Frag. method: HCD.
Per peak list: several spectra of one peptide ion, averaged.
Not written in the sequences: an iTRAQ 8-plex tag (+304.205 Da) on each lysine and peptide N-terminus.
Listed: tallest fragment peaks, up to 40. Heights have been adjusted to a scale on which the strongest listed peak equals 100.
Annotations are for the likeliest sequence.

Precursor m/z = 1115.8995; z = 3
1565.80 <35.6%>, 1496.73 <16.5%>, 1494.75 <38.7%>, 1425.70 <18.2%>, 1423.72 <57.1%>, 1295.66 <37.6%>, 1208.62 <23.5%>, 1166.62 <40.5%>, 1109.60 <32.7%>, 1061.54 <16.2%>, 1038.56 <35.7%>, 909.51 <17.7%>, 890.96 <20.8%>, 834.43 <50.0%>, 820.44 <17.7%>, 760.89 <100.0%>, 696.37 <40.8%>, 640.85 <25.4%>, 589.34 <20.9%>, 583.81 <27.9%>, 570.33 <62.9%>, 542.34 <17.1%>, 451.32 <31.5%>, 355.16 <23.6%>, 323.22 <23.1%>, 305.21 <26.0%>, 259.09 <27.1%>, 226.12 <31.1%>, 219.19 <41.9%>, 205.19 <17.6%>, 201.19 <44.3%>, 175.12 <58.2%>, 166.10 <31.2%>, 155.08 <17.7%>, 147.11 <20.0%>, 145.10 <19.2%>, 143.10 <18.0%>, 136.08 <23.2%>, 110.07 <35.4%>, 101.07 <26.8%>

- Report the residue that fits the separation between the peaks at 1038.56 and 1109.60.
  A difference of 71.04 is observed; it matches alanine (A), residue mass 71.04.

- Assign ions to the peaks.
  175.12 y1 +R; 589.34 y5; 1208.62 y10; 1295.66 y11 +S; 1423.72 y13 +GA; 1494.75 y14 +A; 1565.80 y15 +A; 570.33 b2 +QH; 1038.56 b6; 1109.60 b7 +A; 1166.62 b8 +G; 583.81 b8(2+); 696.37 b10(2+) +PQ; 760.89 b11(2+) +E; 834.43 b12(2+) +F; 890.96 b13(2+) +L; 542.34 a2; 155.08 int GP; 226.12 int PQ; 355.16 int PQE; 101.07 imm Q; 110.07 imm H; 305.21 intact tag

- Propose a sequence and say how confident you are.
  QHPELEAGPQEFLAAGASFNQMVTALER
Confidence: almost certain, 99%
Next best: none

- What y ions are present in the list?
  y1, y5, y10, y11, y13, y14 and y15.

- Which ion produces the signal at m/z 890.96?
  Identity of m/z 890.96: b13(2+) - the first 13 residues (QHPELEAGPQEFL), charge 2+.

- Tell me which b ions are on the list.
  b2, b6, b7, b8, b10, b11, b12 and b13.

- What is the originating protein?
  Sensor histidine kinase CpxA (cpxA, P0AE82), residues 207 to 234.